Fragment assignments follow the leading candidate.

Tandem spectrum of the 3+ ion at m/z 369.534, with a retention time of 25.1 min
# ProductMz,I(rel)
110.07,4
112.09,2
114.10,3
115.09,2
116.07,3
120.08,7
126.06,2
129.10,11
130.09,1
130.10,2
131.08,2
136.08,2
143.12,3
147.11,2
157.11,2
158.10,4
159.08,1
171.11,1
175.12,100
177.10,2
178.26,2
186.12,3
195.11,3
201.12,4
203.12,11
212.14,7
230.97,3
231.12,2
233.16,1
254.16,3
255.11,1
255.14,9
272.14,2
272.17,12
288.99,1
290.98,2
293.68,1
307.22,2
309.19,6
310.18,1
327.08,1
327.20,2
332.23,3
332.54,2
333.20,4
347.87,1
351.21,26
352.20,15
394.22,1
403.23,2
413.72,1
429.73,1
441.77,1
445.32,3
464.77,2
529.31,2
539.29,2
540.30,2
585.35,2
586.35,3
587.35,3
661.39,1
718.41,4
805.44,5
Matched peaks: 129.10 y1-H2O | 130.09 y1-NH3 | 147.11 y1 | 203.12 a2 | 231.12 b2 | 332.23 y3 | 394.22 y8-H2O^2+ | 403.23 y8^2+ | 445.32 y4 | 661.39 y6 | 718.41 y7 | 805.44 y8
Possible peptides:
1) MVASGSELGKK | 90%
Elemental formula: C46H83N13O16S; Monoisotopic mass: 1105.5801 Da; Explained intensity: 14%; Bond coverage: 7 of 10; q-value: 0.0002; From protein: Adenylate kinase 2, mitochondrial (AK2, P54819); Order not shown by the fragments: M1-V2, S6-E7, G9-K10

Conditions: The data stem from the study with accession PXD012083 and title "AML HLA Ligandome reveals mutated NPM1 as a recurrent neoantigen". Species: Homo sapiens. The study profiles HLA class I and class II (HLA-DR) ligandomes of primary acute myeloid leukemia tumor samples and two AML cell lines to look for endogenous neoantigens from recurrent shared mutations such as NPM1. Thirteen patient PBMC samples were each measured three times with complementary acquisition methods on an Orbitrap Elite, and the cell lines were measured on a Fusion Lumos. Cell lysis, HLA class I capture with W6/32 or HLA-DR capture with L243 on Protein A Sepharose, acetic acid elution, MWCO filtration, C18 StageTip desalting; nanoLC-MS/MS on in-house C18 columns, Orbitrap Elite (patients) or Fusion Lumos (cell lines). Experimental condition: clinical group: acute myeloid leukemia; extract: HLA-bound peptides (immunoprecipitation). Digestion: none; peptides measured without protease treatment. Fragmentation by HCD.